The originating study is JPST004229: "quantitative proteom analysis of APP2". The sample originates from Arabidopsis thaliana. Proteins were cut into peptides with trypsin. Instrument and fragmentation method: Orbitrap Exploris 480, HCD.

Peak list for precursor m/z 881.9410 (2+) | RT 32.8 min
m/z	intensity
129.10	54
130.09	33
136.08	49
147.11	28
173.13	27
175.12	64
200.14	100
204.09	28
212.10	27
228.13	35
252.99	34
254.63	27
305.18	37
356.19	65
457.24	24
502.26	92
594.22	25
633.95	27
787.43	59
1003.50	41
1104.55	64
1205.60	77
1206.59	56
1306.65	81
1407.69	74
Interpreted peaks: y1 = 175.12, y4 = 502.26, y7 = 787.43, y9 = 1003.50, y10 = 1104.55, y11 = 1205.60, y12 = 1306.65, y13 = 1407.69, b2 = 228.13, b3 = 356.19, b4 = 457.24, a2 = 200.14
Call: NLQTTTTTDATLPTER
Certainty: 99%
Modifications: none
Calculated mass: 1761.8745 Da
Precursor error: -4.0 ppm
Explained intensity: 63%
Precursor neutral mass: 1761.867 Da
Order taken from the database: N1-L2, T8-D9, A10-L12, P13-E15